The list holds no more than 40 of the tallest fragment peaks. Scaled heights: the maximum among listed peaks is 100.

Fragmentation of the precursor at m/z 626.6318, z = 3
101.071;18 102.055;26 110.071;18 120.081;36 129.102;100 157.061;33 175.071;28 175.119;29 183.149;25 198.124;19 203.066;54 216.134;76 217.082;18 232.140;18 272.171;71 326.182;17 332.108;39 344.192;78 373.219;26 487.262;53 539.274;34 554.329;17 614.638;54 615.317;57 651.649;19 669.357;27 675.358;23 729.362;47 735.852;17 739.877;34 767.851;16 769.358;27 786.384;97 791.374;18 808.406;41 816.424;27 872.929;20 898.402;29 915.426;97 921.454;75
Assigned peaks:
| m/z | ion |
|---|---|
| 101.071 | Imm-Q |
| 102.055 | Imm-E |
| 120.081 | Imm-F |
| 175.119 | y1+ |
| 198.124 | b2-H2O+ |
| 216.134 | b2+ |
| 272.171 | y2+ |
| 326.182 | b3-H2O+ |
| 344.192 | b3+ |
| 373.219 | y3+ |
| 487.262 | y4+ |
| 554.329 | b5+ |
| 615.317 | y5+ |
| 669.357 | b6+ |
| 729.362 | y6+ |
| 735.852 | y13-CH4SO++ |
| 767.851 | y13++ |
| 769.358 | y7-NH3+ |
| 786.384 | y7+ |
| 816.424 | b7+ |
| 898.402 | y8-NH3+ |
| 915.426 | y8+ |
Suggested sequence: SKQPLDFM(+15.99)EGNQNTPR [high]
Modifications: oxidation on M8
Theoretical neutral mass: 1876.8738 Da
Share of listed intensity explained: 58%
Organism: Homo sapiens
Neutral mass: 1876.874 Da
Residues whose order the peaks leave open: S1-K2, P4-L5

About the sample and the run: Organism(s): Homo sapiens. Experimental condition: material: right atrium biopsy; clinical group: mitral valve regurgitation; fraction: 12. The proteins were cleaved with trypsin. Precursors were fragmented using HCD; instrument: Q Exactive.